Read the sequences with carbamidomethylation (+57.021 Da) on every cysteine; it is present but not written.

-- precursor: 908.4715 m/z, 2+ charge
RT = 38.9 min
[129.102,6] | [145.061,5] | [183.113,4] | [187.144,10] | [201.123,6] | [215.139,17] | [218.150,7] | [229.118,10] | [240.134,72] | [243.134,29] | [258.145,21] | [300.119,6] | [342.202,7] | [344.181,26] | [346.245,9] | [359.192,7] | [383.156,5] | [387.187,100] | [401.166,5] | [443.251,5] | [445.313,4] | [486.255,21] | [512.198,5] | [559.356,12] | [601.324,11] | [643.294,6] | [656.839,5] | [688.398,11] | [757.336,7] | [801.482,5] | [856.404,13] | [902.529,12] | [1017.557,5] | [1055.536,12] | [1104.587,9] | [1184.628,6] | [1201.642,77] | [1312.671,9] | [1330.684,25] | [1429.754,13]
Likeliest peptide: (carb)-TLEVEPSDTIENVKAK (prob. 99%)
Modified residues: carbamylation on the N-terminus
Elemental formula: C77H130N20O30
Theoretical neutral mass: 1814.9262 Da
Order not fixed by the main ion series: A15-K16
Marked peaks: y2 at 218.150 | y3 at 346.245 | y4 at 445.313 | y5 at 559.356 | y6 at 688.398 | y7 at 801.482 | y8 at 902.529 | y9 at 1017.557 | y10 at 1104.587 | y11 at 1201.642 | y11++ at 601.324 | y12 at 1330.684 | y13 at 1429.754 | b1 at 145.061 | b2 at 258.145 | b3 at 387.187 | b4 at 486.255 | y1-H2O at 129.102 | y2-NH3 at 201.123 | y8-NH3++ at 443.251 | y12-H2O at 1312.671 | y12-H2O++ at 656.839 | b2-H2O at 240.134 | a3 at 359.192 | TI-CO internal at 187.144 | TI internal at 215.139 | EV internal at 229.118 | LE internal at 243.134 | PSD internal at 300.119 | LEV internal at 342.202 | TIE internal at 344.181 | PSDT internal at 401.166 | PSDTIE internal at 643.294

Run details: In terms of species, the sample is from Homo sapiens. Ions fragmented via HCD.